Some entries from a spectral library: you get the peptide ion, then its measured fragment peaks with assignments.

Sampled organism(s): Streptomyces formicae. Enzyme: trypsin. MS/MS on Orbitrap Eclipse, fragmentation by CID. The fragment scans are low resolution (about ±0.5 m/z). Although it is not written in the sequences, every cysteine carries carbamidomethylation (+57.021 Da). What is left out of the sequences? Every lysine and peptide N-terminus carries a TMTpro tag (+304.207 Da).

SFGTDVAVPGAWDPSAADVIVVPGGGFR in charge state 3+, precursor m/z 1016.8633
343.3: 34, 451.3: 18, 527.3: 32, 572.4: 47 = y6-H2O, 573.3: 29, 590.4: 750 = y6, 591.3: 114 = y6 isotope, 618.4: 24, 653.9: 19, 654.4: 22,
689.4: 446 = y7, 690.4: 106 = y7 isotope, 721.4: 52 = y15++, 722.0: 26, 722.5: 18, 747.3: 20, 776.4: 20, 779.0: 22 = y16++, 788.5: 138 = y8, 789.5: 23 = y8 isotope,
812.4: 28 = b5, 816.7: 21, 842.3: 24, 847.5: 37, 848.5: 20, 853.4: 31, 868.4: 18, 869.5: 27, 895.6: 62, 901.5: 120 = y9,
902.6: 46 = y9 isotope, 907.4: 21 = y18++, 911.5: 22 = b6, 913.7: 20, 925.5: 22, 961.8: 26, 967.7: 74 = b17++, 968.5: 74, 971.4: 44, 975.4: 27,
981.8: 26, 982.3: 81, 983.0: 28, 984.5: 246 = y20++, 985.1: 244, 986.0: 21, 988.6: 34, 999.0: 48, 999.5: 27, 1000.5: 21,
1045.4: 28, 1067.5: 112, 1068.5: 32, 1074.6: 78 = b19++, 1075.1: 39, 1080.6: 37, 1081.6: 999 = b8, 1082.6: 272 = b8 isotope, 1083.4: 25, 1115.7: 34 = y11,
1131.0: 154 = b20++, 1131.6: 80, 1137.6: 19, 1138.0: 19, 1142.7: 20, 1176.5: 20, 1180.6: 537 = b21++, 1181.1: 344, 1181.6: 75, 1186.7: 32 = y12,
1229.7: 22, 1230.2: 582 = b22++, 1230.7: 612, 1231.3: 44, 1231.8: 30, 1279.6: 221, 1280.6: 83, 1289.6: 20, 1306.6: 38 = b11, 1344.7: 30 = y14,
1359.6: 42, 1360.6: 25, 1378.7: 223, 1379.7: 80, 1415.7: 49, 1441.7: 63 = y15, 1442.7: 35 = y15 isotope, 1458.6: 26, 1459.7: 19, 1492.8: 71 = b12,
1493.8: 35 = b12 isotope, 1530.7: 30, 1556.9: 42 = y16, 1607.8: 64 = b13, 1608.9: 27 = b13 isotope, 1629.8: 57, 1876.9: 17, 1877.9: 27, 1968.0: 43 = y20, 1968.9: 30 = y20 isotope
Posterior probability: 0.99